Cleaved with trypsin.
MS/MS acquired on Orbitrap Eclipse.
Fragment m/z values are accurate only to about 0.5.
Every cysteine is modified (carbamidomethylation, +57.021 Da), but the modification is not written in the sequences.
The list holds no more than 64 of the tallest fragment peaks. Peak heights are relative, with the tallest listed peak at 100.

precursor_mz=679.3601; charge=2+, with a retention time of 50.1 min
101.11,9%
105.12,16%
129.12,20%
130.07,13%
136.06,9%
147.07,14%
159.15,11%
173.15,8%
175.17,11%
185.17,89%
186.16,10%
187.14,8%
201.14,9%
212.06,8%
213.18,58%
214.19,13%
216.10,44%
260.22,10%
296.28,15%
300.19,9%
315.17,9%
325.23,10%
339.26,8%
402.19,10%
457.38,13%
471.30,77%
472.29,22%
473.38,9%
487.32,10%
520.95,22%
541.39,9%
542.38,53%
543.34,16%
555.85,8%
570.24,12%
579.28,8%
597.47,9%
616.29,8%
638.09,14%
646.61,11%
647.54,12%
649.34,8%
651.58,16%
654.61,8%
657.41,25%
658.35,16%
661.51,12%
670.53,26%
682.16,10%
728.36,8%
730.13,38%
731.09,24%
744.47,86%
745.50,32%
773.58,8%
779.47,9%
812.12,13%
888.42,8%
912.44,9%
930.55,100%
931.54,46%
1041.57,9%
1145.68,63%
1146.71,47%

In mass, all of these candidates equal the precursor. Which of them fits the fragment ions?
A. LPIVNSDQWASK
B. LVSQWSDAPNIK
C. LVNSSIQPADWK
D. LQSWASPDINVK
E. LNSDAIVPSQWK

Candidate B.

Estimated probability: 0.99
Assignments: y_1-H2O+ at 129.12, y_1+ at 147.07, imm. W at 159.15, a_2+ at 185.17, b_2+ at 213.18, y_2+ at 260.22, b_3+ at 300.19, y_4+ at 471.30, y_4+ M+1 at 472.29, y_5+ at 542.38, y_5+ M+1 at 543.34, y_6+ at 657.41, p-H2O++ at 670.53, y_7+ at 744.47, y_7+ M+1 at 745.50, y_8+ at 930.55, y_8+ M+1 at 931.54, y_9-NH3+ at 1041.57, y_10+ at 1145.68, y_10+ M+1 at 1146.71